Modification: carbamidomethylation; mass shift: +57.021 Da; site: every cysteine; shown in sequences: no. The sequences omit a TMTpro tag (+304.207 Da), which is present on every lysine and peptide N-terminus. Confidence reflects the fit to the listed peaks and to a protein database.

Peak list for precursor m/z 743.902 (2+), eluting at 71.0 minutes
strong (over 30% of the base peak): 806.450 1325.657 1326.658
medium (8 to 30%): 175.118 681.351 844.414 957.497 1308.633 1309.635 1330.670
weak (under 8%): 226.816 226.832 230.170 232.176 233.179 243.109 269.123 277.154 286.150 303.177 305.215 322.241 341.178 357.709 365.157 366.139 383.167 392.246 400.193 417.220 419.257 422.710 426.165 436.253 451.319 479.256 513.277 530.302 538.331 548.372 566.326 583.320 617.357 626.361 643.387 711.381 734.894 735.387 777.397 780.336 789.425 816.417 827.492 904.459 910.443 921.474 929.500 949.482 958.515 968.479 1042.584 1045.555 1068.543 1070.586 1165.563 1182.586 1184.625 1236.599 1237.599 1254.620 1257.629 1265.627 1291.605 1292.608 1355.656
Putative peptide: NFDYLLNQR
ID confidence: confident
Mods: only the fixed ones
Chemical formula: C61[13C]7H104N16[15N]2O19
Calculated mass: 1485.7901 Da
Share of listed intensity explained: 41%
Bond coverage: 8 of 8
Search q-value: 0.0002
Order not shown by the fragments: none
Assignments: 175.12 [y1], 303.18 [y2], 417.22 [y3], 530.30 [y4], 643.39 [y5], 806.45 [y6], 921.47 [y7], 1068.54 [y8], 419.26 [b1], 566.33 [b2], 681.35 [b3], 844.41 [b4], 957.50 [b5], 1070.59 [b6], 1184.63 [b7], 286.15 [y2-NH3], 400.19 [y3-NH3], 513.28 [y4-NH3], 626.36 [y5-NH3], 789.43 [y6-NH3], 904.46 [y7-NH3], 538.33 [a2], 816.42 [a4], 929.50 [a5], 1042.58 [a6], 734.89 [parent-H2O^2+], 735.39 [parent-NH3^2+], 426.17 [int. FDY], 305.22 [whole tag]

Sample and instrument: Digestion was done with trypsin. Mass spectrometer: Orbitrap Fusion Lumos.